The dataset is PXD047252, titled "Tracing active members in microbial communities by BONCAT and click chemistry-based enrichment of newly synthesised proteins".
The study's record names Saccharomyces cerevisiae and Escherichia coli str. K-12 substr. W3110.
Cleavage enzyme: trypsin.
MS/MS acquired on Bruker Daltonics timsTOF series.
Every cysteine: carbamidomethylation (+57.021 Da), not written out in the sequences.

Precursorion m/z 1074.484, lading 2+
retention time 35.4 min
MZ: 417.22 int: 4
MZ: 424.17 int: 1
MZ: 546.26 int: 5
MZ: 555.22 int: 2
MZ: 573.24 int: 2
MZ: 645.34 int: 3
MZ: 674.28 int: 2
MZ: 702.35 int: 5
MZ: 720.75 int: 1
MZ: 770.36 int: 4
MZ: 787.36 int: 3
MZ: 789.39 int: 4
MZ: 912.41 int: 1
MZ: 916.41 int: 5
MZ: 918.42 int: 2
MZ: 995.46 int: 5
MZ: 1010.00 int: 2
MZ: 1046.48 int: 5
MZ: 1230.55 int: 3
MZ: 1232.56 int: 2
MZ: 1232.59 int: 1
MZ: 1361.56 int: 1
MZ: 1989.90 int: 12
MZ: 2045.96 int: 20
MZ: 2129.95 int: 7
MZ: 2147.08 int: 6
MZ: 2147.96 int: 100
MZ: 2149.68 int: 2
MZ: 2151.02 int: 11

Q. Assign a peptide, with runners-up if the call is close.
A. ASPADMTLEWQESGVEGANR - very strong, 99%

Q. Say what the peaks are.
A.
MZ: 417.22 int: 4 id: y4
MZ: 424.17 int: 1 id: n/a
MZ: 546.26 int: 5 id: y5
MZ: 555.22 int: 2 id: b6-H2O
MZ: 573.24 int: 2 id: b6
MZ: 645.34 int: 3 id: y6
MZ: 674.28 int: 2 id: b7
MZ: 702.35 int: 5 id: y7
MZ: 720.75 int: 1 id: n/a
MZ: 770.36 int: 4 id: n/a
MZ: 787.36 int: 3 id: b8
MZ: 789.39 int: 4 id: y8
MZ: 912.41 int: 1 id: n/a
MZ: 916.41 int: 5 id: b9
MZ: 918.42 int: 2 id: y9
MZ: 995.46 int: 5 id: y18²⁺
MZ: 1010.00 int: 2 id: n/a
MZ: 1046.48 int: 5 id: y10
MZ: 1230.55 int: 3 id: b11
MZ: 1232.56 int: 2 id: y11
MZ: 1232.59 int: 1 id: n/a
MZ: 1361.56 int: 1 id: n/a
MZ: 1989.90 int: 12 id: y18
MZ: 2045.96 int: 20 id: n/a
MZ: 2129.95 int: 7 id: n/a
MZ: 2147.08 int: 6 id: n/a
MZ: 2147.96 int: 100 id: prec
MZ: 2149.68 int: 2 id: n/a
MZ: 2151.02 int: 11 id: n/a